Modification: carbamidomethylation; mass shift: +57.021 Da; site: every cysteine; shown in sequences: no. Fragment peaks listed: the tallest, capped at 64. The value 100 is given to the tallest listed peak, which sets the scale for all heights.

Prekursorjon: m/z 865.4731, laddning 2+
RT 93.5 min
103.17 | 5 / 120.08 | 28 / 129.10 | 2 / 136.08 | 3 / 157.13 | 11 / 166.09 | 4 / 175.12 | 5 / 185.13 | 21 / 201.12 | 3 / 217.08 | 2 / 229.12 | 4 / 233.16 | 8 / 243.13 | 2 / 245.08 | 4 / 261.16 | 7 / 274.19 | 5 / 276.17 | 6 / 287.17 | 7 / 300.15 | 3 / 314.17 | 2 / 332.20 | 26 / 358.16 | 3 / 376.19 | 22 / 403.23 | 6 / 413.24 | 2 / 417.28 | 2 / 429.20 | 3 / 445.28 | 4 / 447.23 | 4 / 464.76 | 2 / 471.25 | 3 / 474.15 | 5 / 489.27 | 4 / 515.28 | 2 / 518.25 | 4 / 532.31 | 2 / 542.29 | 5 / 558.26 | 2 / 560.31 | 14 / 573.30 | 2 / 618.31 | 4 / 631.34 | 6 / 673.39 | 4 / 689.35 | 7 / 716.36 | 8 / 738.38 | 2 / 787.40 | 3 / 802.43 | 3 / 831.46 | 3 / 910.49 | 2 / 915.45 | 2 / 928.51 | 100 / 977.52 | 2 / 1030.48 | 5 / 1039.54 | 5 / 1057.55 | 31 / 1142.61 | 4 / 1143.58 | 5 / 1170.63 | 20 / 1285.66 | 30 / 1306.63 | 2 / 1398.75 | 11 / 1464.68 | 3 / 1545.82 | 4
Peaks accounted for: 175.12 = y1+ +R, 274.19 = y2+ +V, 403.23 = y3+ +E, 518.25 = y4+ +D, 631.34 = y5+ +I, 831.46 = y7+ +TV, 928.51 = y8+ +P, 464.76 = y8++, 1057.55 = y9+ +E, 1170.63 = y10+ +L, 1285.66 = y11+ +D, 1398.75 = y12+ +L, 1545.82 = y13+ +F, 185.13 = b2+ +AI, 332.20 = b3+ +F, 445.28 = b4+ +L, 560.31 = b5+ +D, 673.39 = b6+ +L, 802.43 = b7+ +E, 910.49 = y8-H2O+, 1039.54 = y9-H2O+, 157.13 = a2+, 417.28 = a4+, 532.31 = a5+, 201.12 = internal TV, 217.08 = internal DE-CO, 229.12 = internal LD, 233.16 = internal IF-CO, 243.13 = internal LE, 245.08 = internal DE, 261.16 = internal IF, 358.16 = internal DLE, 376.19 = internal FLD, 471.25 = internal LDLE, 489.27 = internal IFLD, 120.08 = imm. F
Putative peptide: AIFLDLEPTVIDEVR
Match confidence: near certain, 99%
Modifications: none; Molecular formula: C79H128N18O25; Precursor error: +1.1 ppm; Explained intensity: 80%; Bond coverage: 12 of 14; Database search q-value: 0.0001; Order not fixed by the main ion series: A1-I2, T9-V10
Likely also present: QAVTAMVQQAM(+15.99)LYIDQAPDLDTR [z=3] - 276.17 = y2+, 716.36 = y6+, 787.40 = y7+, 915.45 = y8+, 1030.48 = y9+, 1306.63 = y11+

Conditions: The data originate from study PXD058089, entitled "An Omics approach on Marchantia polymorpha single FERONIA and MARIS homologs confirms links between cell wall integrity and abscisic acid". The origin of the sample is Marchantia polymorpha. The sample: run type: fraction series; material: thallus with rhizoids; pooled conditions: Tak-1, Tak-2, Mpfer-1, Mpmri-1; extract: strong cation exchange fractionation; fraction: SCX fraction 5. The proteins were cleaved with trypsin. Precursors were fragmented using HCD; instrument: Q Exactive Plus.